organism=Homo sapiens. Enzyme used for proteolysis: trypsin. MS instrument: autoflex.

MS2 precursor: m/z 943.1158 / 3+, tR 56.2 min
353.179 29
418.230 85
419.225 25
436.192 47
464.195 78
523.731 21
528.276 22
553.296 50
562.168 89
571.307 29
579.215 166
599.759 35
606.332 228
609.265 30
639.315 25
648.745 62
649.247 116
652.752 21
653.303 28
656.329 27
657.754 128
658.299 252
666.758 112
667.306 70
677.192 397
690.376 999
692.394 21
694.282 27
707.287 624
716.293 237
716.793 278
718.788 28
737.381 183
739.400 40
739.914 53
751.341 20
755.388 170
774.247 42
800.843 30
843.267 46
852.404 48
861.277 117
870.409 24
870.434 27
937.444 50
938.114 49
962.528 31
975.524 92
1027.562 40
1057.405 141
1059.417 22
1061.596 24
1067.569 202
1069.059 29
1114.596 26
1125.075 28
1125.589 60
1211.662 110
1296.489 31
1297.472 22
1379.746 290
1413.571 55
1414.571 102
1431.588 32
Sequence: QPS(ph)WDPSPVSSTVPAPSPLSAAAVSPSK
Confidence: 0.90
Source protein: Reticulon-4 (RTN4, Q9NQC3)
Location: 105-132
Organism: Homo sapiens
Matched peaks: y15 2+ = 690.376; b5-NH3 = 677.192; y15 = 1379.746; y13 2+ = 606.332; y23 2+ = 1067.569; b9-NH3 = 1057.405; b7-NH3 = 861.277; y13 = 1211.662; y21 2+ = 975.524; b4-NH3 = 562.168; y4 = 418.230; y16 2+ = 739.914; PSPLSA internal = 553.296; precursor-NH3 3+ = 937.444; b6-NH3 = 774.247; y11 = 1027.562; b13-NH3 = 1431.588; y6-NH3 = 571.307; PAPS internal = 353.179; y24 2+ = 1125.075; y12 = 1114.596